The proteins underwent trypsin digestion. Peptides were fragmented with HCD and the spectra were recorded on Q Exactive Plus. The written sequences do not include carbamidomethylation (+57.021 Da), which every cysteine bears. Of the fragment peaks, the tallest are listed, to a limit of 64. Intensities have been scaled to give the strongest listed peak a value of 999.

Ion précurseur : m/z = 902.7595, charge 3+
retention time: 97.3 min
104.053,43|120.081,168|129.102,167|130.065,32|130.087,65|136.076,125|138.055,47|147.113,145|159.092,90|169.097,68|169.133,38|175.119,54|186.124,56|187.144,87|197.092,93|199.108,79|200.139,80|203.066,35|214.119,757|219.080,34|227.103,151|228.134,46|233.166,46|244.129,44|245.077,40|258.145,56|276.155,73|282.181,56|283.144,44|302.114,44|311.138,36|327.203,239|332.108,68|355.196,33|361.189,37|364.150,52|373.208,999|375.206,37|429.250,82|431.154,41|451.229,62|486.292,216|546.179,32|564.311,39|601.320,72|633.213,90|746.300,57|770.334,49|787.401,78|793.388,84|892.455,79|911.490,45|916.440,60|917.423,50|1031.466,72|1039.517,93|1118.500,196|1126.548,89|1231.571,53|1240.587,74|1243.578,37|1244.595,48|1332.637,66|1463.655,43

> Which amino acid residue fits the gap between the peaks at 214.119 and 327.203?
Subtraction gives 113.084, which matches the residue mass of leucine or isoleucine (L/I) (113.084).

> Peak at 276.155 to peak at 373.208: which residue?
A residue mass of 97.053, that of proline (P), matches the observed gap of 97.053.

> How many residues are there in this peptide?
A total of 22 residues.

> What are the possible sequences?
VNLFTDFDKYMTISDEWDIPEK (near certain)

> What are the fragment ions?
ion	m/z
y1+ +K	147.11
y2+ +E	276.16
y3+ +P	373.21
y4+ +I	486.29
y5+ +D	601.32
y6+ +W	787.40
y7+ +E	916.44
y8+ +D	1031.47
y9+ +S	1118.50
y11+ +TI	1332.64
b2+ +VN	214.12
b3+ +L	327.20
y1-H2O+	129.10
y1-NH3+	130.09
y2-H2O+	258.15
y3-H2O+	355.20
b2-NH3+	197.09
a2+	186.12
internal PE-CO	199.11
internal NL-CO	200.14
internal SD	203.07
internal PE	227.10
internal NL	228.13
internal DK	244.13
internal DE	245.08
internal WD	302.11
internal SDE	332.11
internal FTD	364.15
internal DEW	431.15
internal DEWD	546.18
immonium M	104.05
immonium F	120.08
immonium Y	136.08
immonium W	159.09